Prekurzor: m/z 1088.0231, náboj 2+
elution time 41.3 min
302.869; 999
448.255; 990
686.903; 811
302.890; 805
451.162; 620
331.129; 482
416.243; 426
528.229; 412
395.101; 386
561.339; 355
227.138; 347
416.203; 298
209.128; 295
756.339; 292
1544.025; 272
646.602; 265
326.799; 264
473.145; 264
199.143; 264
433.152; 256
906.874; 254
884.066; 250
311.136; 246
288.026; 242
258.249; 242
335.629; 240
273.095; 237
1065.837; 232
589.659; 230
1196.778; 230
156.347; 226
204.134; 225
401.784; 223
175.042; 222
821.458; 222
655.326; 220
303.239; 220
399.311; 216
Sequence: [Acetyl]-ALADDVELYC[Carbamidomethyl]FQFLPFGK (confidence 35%)
Measured neutral mass: 2174.032 Da
Peak annotations:
199.143  a2
204.134  y2
209.128  b2-18
227.138  b2
448.255  y4
528.229  b5
561.339  y5
756.339  b7

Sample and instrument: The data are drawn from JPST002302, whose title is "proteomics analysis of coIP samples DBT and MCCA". Taxonomy: Mus musculus. Sample conditions: genotype: wild type; treatment: anti-DBT antibody pull-down. The proteins underwent trypsin digestion. For these measurements the instrument was Q Exactive and fragmentation was done by HCD.